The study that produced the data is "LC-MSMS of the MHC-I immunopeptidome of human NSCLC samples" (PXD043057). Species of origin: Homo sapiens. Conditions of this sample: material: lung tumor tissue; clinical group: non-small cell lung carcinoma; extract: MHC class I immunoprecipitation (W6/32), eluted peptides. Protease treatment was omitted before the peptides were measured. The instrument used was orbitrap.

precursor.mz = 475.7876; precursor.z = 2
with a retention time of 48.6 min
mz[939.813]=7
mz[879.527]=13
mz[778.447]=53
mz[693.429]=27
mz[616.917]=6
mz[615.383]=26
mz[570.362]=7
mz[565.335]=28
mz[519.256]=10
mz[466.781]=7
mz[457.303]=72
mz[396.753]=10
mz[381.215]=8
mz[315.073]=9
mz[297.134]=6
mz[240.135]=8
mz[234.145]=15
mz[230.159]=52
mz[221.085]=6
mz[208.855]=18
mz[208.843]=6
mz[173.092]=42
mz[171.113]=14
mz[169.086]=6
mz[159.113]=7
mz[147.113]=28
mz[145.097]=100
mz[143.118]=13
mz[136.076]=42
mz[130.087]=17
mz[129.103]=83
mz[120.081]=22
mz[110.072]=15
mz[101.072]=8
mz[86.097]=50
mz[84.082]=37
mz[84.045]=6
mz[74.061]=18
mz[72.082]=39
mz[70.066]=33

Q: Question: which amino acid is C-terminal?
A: Lysine, i.e. K.

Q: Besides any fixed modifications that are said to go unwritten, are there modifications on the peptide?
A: No reportable modification.

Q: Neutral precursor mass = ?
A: Computed: 949.561 Da. Method: (m/z − 1.00728) × 2.

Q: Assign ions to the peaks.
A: y1 +K (147.113); y2 +S (234.145); y3 +F (381.215); y5 +AI (565.335); y6 +K (693.429); y7++ +V (396.753); y8 +S (879.527); b6 (570.362); y1-H2O (129.103); y1-NH3 (130.087); b3-H2O (240.135); parent-H2O++ (466.781); imm V (72.082); imm K-NH3 (84.082); imm L/I (86.097); imm F (120.081)

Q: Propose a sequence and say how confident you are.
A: ASVKAIFSK
Assignment confidence: confident, 99%

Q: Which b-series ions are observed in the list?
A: b6.